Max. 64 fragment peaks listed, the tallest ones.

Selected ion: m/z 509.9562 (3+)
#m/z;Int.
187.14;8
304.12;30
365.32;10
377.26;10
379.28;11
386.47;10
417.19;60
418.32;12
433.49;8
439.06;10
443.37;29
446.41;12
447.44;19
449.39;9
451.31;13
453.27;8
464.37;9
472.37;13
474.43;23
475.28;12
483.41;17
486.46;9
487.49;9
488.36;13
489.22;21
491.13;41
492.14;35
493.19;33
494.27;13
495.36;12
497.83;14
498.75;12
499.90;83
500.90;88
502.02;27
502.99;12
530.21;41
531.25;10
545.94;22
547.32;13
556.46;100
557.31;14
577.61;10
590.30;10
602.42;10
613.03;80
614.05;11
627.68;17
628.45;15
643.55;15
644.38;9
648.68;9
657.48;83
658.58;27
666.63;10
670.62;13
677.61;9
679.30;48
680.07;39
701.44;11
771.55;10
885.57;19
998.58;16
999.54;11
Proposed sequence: AVGGGTGSGLGALLLER
Certainty: firm, 99%
Modified residues: none | Formula: C65H114N20O22 | Calculated monoisotopic mass: 1526.8417 Da | Precursor error: +3.3 ppm | Cleavages seen: 7 of 16 | Observed mass: 1526.847 Da | Termini: one end was not made by the enzyme | Order not shown by the fragments: A1-V2, G3-L10, G11-A12
Fragment matches:
  304.12 y2
  417.19 y3
  530.21 y4
  643.55 y5
  771.55 y7
  679.30 y15(2+)
  379.28 b10(2+)
  885.57 b12
  998.58 b13
  499.90 b13(2+)
  556.46 b14(2+)
  613.03 b15(2+)
  677.61 b16(2+)
  418.32 y3 iso1
  531.25 y4 iso1
  999.54 b13 iso1

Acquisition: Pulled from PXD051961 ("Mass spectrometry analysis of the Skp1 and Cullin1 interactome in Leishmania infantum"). Organism(s): Leishmania infantum. Experimental condition: material: promastigote cells; genotype: 3xmyc-mCherry::SKP1 tagged; treatment: anti-myc pull-down, bait SKP1; extract: anti-myc immunoprecipitate, on-bead tryptic digest. Enzyme used for proteolysis: trypsin. Tandem mass spectra were obtained on LTQ Orbitrap Velos by means of CID fragmentation. Fragment tolerance: 0.5 m/z.